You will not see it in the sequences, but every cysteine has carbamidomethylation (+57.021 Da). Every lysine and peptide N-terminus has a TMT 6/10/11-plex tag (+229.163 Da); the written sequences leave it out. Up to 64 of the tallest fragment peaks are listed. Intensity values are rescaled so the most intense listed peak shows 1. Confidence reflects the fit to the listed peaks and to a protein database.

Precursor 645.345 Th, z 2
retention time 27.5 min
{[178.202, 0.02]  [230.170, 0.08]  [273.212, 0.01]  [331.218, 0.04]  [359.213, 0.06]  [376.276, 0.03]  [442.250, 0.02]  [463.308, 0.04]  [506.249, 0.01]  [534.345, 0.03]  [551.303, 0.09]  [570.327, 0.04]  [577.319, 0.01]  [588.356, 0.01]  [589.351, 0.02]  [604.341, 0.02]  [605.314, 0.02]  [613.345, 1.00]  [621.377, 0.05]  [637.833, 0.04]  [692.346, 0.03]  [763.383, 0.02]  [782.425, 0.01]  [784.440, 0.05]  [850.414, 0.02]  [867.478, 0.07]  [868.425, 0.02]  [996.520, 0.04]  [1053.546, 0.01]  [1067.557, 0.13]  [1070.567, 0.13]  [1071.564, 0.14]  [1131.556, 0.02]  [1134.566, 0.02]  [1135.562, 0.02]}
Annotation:
mz,ion
230.170,intact tag
331.218,a1
359.213,b1
376.276,y1
442.250,b2-64
463.308,y2
506.249,b2
534.345,y3
605.314,b3-64
613.345,parent-64^2
621.377,y4
692.346,b4-64
763.383,b5-64
784.440,y5
850.414,b6-64
867.478,y6-64
Peptide candidates:
1. EM(+15.99)YSASK	highly likely
Elemental formula: C50[13C]8H94N10[15N]2O18S | Share of listed intensity explained: 66% | Bond coverage: 6 of 6 | Observed mass: 1288.675 Da

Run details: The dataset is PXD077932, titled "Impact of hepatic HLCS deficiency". organism=Mus musculus. Experimental condition: run type: fraction series; material: liver; genotype: Hlcs floxed; time: 24 h fasted; tmt mix: eGFP-injected control and iCre-injected Hlcs liver knockout; fraction: 16. Cleaved with trypsin. Instrument: Orbitrap Fusion Lumos (fragmentation by HCD).